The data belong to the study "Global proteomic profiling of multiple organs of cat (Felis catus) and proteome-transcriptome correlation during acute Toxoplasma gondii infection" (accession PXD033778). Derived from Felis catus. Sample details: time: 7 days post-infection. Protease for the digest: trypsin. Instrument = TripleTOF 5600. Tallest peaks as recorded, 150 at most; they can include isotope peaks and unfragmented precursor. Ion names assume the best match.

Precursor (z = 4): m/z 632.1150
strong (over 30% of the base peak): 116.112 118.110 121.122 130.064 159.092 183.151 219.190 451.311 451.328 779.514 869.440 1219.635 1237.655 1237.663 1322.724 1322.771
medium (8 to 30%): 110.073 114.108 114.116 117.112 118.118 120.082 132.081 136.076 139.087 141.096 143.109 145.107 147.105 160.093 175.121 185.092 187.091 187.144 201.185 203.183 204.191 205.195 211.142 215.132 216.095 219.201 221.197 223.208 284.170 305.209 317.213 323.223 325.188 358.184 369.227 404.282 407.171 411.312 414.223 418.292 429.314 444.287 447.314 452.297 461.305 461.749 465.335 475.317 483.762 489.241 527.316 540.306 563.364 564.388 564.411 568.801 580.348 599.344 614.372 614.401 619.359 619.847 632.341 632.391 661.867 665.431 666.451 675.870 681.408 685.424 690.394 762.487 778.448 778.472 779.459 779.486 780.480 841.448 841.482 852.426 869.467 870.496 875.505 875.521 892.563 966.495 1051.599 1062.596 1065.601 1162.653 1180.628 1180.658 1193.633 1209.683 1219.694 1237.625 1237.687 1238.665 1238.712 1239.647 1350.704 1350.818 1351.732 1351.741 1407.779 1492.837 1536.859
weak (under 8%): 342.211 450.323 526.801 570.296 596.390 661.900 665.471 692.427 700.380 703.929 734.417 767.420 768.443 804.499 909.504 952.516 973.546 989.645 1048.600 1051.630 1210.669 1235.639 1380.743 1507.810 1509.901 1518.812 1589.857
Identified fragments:
  451.311 y1 +K(itraq8)
  564.411 y2 +L
  779.486 y4 +NT
  892.563 y5 +I
  989.645 y6 +P
  780.480 y11++
  461.305 b1 +(itraq8)-R
  869.467 b4 +FTC(cam)
  966.495 b5 +P
  483.762 b5++
  540.306 b6++ +L
  1180.628 b7 +T
  1237.663 b8 +G
  675.870 b9++ +I
  1536.859 b10 +W
  852.426 b4-NH3
  1162.653 b7-H2O
  1219.635 b8-H2O
  1518.812 b10-H2O
  325.188 internal-PIN
  159.092 Imm-W
  114.108 reporter
  114.116 reporter
  116.112 reporter
  117.112 reporter
  118.110 reporter
  118.118 reporter
  121.122 reporter
  1238.665 b8 13C
Best candidate: (itraq8)-RFTC(cam)PLTGIWPINTLK(itraq8) (prob. 99%)
PTMs: an iTRAQ 8-plex tag on the N-terminus, carbamidomethylation on C4 and an iTRAQ 8-plex tag on K16; Chemical formula: C103[13C]14H189N29[15N]2O28S; Precursor mass error: -5.6 ppm; Matched intensity: 30%; Cleavages seen: 12 of 15; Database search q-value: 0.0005; Protein's organism: Felis catus; Residues whose order the peaks leave open: F2-C4, N13-T14